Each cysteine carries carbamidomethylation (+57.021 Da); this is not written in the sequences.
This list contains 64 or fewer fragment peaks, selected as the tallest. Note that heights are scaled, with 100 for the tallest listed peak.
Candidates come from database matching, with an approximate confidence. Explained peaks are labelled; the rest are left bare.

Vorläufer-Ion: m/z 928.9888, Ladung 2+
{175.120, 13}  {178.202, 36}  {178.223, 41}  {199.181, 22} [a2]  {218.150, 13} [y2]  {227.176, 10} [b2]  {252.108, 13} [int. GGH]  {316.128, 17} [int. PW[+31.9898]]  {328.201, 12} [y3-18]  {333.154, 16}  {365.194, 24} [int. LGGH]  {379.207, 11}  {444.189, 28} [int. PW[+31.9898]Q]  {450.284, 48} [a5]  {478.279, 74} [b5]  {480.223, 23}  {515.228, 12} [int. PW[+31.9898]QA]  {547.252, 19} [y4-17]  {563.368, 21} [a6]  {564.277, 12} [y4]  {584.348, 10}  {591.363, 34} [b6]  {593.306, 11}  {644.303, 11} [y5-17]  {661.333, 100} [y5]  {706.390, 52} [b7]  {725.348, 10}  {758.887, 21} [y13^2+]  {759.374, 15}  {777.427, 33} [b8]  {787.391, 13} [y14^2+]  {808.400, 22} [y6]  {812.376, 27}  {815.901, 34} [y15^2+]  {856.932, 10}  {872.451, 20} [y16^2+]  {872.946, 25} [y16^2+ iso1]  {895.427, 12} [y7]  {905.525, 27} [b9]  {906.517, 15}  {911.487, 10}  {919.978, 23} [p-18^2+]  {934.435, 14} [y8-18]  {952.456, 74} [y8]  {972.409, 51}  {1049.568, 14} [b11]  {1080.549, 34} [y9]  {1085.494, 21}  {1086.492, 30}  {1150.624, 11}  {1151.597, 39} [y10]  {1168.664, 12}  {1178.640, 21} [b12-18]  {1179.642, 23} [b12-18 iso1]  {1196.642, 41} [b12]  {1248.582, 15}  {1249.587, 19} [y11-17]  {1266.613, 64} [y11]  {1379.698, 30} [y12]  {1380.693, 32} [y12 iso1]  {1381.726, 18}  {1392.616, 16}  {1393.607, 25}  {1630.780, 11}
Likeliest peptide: ILGGHLDAKGSFPW[+31.9898]QAK
Confidence: 90%
Alternatives: none in contention
Modified residues: dioxidation on W14; Elemental formula: C85H129N23O24; Share of listed intensity explained: 72%; Cleavages seen: 14 of 16; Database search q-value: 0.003

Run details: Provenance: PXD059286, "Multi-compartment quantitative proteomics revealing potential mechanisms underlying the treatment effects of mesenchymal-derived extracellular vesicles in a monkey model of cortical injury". The sample derives from Macaca mulatta. Aged female rhesus monkeys received a cortical injury to the hand area of primary motor cortex and were given intravenous vehicle (PBS) or mesenchymal stromal cell-derived extracellular vesicles; brain tissue, CSF and plasma proteomes were profiled over time. These runs are depleted plasma collected 14 days after injury, before the second infusion, from six monkeys. High Select depletion of abundant plasma proteins, detergent-cocktail extraction, precipitation and on-pellet trypsin digestion (SEPOD); nano-LC on 65 cm CSH C18 column, 180 min gradient, Orbitrap Fusion Lumos DDA, 240k MS1, HCD MS2 in Orbitrap. Recorded for this sample: material: depleted plasma; health: cortical injury of primary motor cortex; time: 14 days after injury (before second infusion). The proteins had been digested by trypsin. Instrument: Orbitrap Fusion Lumos (fragmentation by HCD).